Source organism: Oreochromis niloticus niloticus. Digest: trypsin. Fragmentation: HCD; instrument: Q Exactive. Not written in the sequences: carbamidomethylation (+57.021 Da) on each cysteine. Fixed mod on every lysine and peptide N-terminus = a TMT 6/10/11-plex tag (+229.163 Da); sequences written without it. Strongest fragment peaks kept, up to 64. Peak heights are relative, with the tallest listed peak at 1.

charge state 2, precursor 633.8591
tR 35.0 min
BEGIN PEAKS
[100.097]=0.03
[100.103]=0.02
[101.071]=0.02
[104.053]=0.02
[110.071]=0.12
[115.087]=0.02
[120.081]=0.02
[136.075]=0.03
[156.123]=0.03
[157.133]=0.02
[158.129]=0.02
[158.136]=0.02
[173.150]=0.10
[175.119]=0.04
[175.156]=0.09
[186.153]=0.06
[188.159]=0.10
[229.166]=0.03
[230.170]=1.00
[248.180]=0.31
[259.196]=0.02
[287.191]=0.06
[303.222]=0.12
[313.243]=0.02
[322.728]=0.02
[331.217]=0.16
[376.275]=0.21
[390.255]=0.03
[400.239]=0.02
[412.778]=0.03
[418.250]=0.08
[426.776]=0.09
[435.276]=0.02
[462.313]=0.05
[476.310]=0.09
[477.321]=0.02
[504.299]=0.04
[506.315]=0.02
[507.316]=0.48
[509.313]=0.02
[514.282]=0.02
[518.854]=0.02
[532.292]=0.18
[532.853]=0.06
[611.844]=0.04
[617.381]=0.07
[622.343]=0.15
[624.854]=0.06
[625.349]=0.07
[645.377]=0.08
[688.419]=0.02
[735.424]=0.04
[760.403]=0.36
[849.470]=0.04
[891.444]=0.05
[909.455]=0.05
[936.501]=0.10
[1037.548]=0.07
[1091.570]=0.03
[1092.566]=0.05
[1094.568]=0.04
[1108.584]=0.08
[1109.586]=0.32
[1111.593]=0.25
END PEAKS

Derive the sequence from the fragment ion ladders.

The precursor at m/z 633.8591, charge 2+, has a neutral mass of 1265.704 Da.

y series, read from the C-terminus, beginning at water plus a proton (19.018):
y1 376.275: +357.257 = K(+229.16)
y2 507.316: +131.041 = M
y3 622.343: +115.027 = D
y4 735.424: +113.081 = L/I
y5 849.470: +114.046 = N
y6 936.501: +87.031 = S
From the end of the y ladder to the whole peptide (MH+): 330.21 = T with the terminal +229.16

The b-ion series, read from the N-terminus, with a start of 1.007 (one proton):
b1 331.217: +330.210 = T with the terminal +229.16
b2 418.250: +87.033 = S
b3 532.292: +114.042 = N
b4 645.377: +113.085 = L/I
b5 760.403: +115.026 = D
b6 891.444: +131.041 = M
Spacing between the final b ion and MH+ minus water: 357.26 = K(+229.16)

The spectrum is assigned to TSNIDMK, calculated mass 1265.706 Da. Note that the steps do not separate L from I.

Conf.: 0.99
Peak identities: 376.275 (y1+), 507.316 (y2+), 622.343 (y3+), 735.424 (y4+), 849.470 (y5+), 936.501 (y6+), 331.217 (b1+), 418.250 (b2+), 532.292 (b3+), 645.377 (b4+), 760.403 (b5+), 891.444 (b6+), 400.239 (b2-H2O+), 514.282 (b3-H2O+), 303.222 (a1+), 390.255 (a2+), 504.299 (a3+), 617.381 (a4+), 624.854 (precursor-H2O++), 625.349 (precursor-NH3++), 104.053 (immonium M), 230.170 (cleaved tag)